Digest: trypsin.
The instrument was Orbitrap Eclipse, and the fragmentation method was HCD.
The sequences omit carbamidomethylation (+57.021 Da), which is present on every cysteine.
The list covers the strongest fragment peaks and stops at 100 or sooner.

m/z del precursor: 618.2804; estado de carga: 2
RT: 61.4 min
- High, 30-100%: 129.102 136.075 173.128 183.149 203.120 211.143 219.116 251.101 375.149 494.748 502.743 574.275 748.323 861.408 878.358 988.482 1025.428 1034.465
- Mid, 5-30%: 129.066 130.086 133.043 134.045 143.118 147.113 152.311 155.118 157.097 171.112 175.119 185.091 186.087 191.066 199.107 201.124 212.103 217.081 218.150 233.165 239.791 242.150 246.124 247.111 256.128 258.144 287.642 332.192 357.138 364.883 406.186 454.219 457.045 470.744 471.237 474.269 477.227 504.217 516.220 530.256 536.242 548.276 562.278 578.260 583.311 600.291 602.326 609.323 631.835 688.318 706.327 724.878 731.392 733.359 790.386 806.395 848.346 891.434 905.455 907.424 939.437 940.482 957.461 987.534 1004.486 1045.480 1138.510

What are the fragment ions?
129.102 = y1-H2O, 130.086 = y1-NH3, 147.113 = y1, 183.149 = a2, 201.124 = y2-NH3, 211.143 = b2, 218.150 = y2, 332.192 = y3, 504.217 = y9-H2O++, 530.256 = b5, 578.260 = y5, 688.318 = y6-H2O, 706.327 = y6, 878.358 = y8, 1025.428 = y9, 1138.510 = y10

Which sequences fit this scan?
PLFGDQMDNAK
Certainty: 0.90
Other possibilities: -